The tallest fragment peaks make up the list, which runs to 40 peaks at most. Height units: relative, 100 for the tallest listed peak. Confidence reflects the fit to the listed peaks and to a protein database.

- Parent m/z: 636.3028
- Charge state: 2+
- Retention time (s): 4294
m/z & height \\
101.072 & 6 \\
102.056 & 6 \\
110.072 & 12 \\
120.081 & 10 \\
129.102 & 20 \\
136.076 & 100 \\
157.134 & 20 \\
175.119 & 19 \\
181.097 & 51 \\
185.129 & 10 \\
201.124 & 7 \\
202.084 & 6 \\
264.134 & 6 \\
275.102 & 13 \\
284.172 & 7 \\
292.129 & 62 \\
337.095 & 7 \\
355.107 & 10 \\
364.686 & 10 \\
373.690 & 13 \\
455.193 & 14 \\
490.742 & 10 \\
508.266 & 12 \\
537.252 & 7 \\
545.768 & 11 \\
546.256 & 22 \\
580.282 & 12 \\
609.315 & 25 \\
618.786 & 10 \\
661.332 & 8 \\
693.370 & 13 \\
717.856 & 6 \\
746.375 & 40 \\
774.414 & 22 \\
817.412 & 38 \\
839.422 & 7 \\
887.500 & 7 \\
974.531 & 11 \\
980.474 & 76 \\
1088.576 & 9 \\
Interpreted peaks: [(101.072, "Q immonium"), (110.072, "H immonium"), (120.081, "F immonium"), (136.076, "Y immonium"), (175.119, "y(1)"), (264.134, "a(2)"), (275.102, "b(2)-NH3"), (292.129, "b(2)"), (364.686, "y(5)-H2O++"), (373.690, "y(5)++"), (455.193, "b(3)"), (490.742, "y(7)++"), (508.266, "y(3)"), (545.768, "y(8)-H2O++"), (546.256, "y(8)-NH3++"), (609.315, "y(4)"), (746.375, "y(5)"), (817.412, "y(6)"), (980.474, "y(7)")]
Possible peptides:
  YQYAHTWFR	firm, 99%
Intensity explained: 66%
Bond coverage: 6 of 8
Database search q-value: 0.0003
Likely interfering peptide: ALNSIIDVYHK (2+, m/z 636.85): b(2) 185.129, y(2) 284.172, y(5) 661.332, y(6) 774.414, y(7) 887.500, y(8) 974.531, y(9) 1088.576

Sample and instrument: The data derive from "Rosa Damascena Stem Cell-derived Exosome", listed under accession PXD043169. The sample is from Rosa x damascena. Proteolysis was carried out with trypsin. The mass spectrometer was Q Exactive.